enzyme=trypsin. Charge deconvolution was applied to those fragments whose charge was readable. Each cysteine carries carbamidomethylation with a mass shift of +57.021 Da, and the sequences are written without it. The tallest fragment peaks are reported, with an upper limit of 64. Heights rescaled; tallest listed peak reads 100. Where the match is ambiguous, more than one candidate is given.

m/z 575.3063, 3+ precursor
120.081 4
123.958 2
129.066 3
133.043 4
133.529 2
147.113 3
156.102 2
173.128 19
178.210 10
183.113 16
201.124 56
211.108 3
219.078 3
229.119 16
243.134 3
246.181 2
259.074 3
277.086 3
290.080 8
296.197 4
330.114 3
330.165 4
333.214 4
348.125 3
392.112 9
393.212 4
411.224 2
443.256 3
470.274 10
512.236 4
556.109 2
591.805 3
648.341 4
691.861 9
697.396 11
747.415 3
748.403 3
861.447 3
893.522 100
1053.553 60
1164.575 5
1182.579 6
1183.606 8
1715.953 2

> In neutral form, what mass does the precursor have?
Applying (m/z − 1.00728) × 3 yields 1722.897 Da.

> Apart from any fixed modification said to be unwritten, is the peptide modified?
No, none to report.

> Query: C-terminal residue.
That is lysine (K).

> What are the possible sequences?
EVLSLECPVNLHSVK
Conf.: high, 99%

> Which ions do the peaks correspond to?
{"y8": 893.522, "y9": 1053.553, "a2": 201.124, "b2": 229.119, "y6": 697.396, "y4": 470.274, "y12 2+": 691.861, "int EC": 290.080, "y10-H2O": 1164.575, "y3": 333.214, "y11 2+": 648.341, "int SLE": 330.165, "imm C(cam)": 133.043, "y13 2+": 748.403, "y1": 147.113, "b2-H2O": 211.108, "int LE": 243.134, "y10 2+": 591.805, "y2": 246.181, "b4-H2O": 411.224}

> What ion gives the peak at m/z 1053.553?
That's y9 at m/z 1053.553, in other words the last 9 residues (CPVNLHSVK), charge 1+.

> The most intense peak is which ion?
That's y8 at m/z 893.522, in other words the last 8 residues (PVNLHSVK), charge 1+.

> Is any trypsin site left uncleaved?
Missed sites: 0.

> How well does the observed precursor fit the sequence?
The mass error is -0.2 ppm, as the calculated m/z is 575.3064.